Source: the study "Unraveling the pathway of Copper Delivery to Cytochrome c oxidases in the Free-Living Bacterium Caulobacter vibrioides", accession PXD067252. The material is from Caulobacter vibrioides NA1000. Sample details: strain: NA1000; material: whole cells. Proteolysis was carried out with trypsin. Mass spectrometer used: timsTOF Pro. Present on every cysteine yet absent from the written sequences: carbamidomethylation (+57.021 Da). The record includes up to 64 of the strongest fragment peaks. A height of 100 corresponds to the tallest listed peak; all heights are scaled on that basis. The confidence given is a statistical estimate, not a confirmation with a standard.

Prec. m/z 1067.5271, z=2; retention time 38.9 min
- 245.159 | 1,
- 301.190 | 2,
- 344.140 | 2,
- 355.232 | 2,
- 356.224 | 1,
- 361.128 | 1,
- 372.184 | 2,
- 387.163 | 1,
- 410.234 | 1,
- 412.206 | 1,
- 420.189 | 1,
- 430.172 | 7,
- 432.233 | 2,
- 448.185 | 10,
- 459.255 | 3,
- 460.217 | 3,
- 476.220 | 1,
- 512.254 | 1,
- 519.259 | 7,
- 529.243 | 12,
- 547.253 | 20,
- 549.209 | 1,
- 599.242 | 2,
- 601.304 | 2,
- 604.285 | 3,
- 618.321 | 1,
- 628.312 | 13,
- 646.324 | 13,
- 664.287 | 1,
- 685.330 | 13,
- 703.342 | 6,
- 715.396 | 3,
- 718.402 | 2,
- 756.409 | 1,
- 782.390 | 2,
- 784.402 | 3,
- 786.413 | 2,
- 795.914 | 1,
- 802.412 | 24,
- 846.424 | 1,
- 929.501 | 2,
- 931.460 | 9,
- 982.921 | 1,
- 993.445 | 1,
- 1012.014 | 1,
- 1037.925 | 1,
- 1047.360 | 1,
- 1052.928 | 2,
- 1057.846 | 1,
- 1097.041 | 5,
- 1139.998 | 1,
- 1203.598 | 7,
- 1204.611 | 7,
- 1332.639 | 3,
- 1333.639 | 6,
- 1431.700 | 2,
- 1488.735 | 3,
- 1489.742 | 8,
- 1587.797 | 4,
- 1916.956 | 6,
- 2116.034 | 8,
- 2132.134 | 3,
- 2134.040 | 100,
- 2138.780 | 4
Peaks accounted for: y3 at 301.19, int. VVGV at 355.23, a5 at 420.19, b5-H2O at 430.17, b5 at 448.19, y5 at 459.26, a6 at 519.26, b6-H2O at 529.24, b6 at 547.25, b7-H2O at 628.31, b7 at 646.32, b8-H2O at 685.33, b8 at 703.34, b9-H2O at 784.40, b9 at 802.41, b10 at 931.46, y13 at 1203.60, y13 iso1 at 1204.61, y14 at 1332.64, y15 at 1431.70, y16 at 1488.74, y17 at 1587.80, prec at 2134.04
Proposed sequence: SMTGAVVGVQ[Deamidated]PFGGEGLSGTGPK (fairly high, 90%)
Monoisotopic mass: 2133.0412 Da
Share of listed intensity explained: 74%
Bonds covered: 8 of 22
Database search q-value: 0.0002
From protein: Bifunctional protein PutA (putA, A0A0H3C5Q1)
Stretches of unproven order: S1-A5, P11-S18, G19-T20, G21-K23